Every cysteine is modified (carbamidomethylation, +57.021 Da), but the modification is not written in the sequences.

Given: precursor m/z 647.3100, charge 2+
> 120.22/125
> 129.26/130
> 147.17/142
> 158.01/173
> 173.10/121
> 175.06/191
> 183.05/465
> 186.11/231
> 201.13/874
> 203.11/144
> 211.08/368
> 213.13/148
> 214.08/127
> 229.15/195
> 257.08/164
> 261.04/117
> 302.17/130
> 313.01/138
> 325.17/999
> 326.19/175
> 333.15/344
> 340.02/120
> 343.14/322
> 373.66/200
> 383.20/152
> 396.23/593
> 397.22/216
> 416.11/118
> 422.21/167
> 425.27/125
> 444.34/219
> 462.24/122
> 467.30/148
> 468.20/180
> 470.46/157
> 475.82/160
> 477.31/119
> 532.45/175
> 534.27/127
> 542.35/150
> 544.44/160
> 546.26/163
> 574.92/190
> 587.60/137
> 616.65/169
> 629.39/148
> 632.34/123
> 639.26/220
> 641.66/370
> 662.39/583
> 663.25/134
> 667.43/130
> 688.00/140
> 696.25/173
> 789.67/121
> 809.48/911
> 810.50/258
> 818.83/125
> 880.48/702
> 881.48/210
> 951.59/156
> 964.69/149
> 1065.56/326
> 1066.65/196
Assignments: 120.22 = imm(F); 147.17 = y1+; 201.13 = a2+; 211.08 = b2-H2O+; 229.15 = b2+; 325.17 = b3-H2O+; 333.15 = y2+; 343.14 = b3+; 396.23 = b4-H2O+; 462.24 = y3+; 467.30 = b5-H2O+; 632.34 = b6+; 662.39 = y5+; 663.25 = y5+ isotope; 809.48 = y6+; 810.50 = y6+ isotope; 880.48 = y7+; 881.48 = y7+ isotope; 951.59 = y8+; 1065.56 = y9+; 1066.65 = y9+ isotope
Best hit: EVNAAFAEEWK
Est. probability: 0.99
Modifications: none | Chemical formula: C59H84N14O19 | Calculated monoisotopic mass: 1292.6037 Da | Error: +1.3 ppm | Cleavages seen: 8 of 10 | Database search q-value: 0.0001 | Neutral mass: 1292.605 Da | Residues the ladder does not order: E1-V2, A7-E8

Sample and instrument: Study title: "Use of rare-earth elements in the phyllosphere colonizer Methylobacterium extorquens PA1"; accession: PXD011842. This one is from Methylorubrum extorquens PA1. The sample: strain: PA1; material: bacterial cells; setting: in planta (Arabidopsis thaliana phyllosphere). Proteins were cut into peptides with trypsin. The fragmentation method was HCD, and the measurements were made on Orbitrap Fusion. The fragment scans are low resolution (about ±0.5 m/z).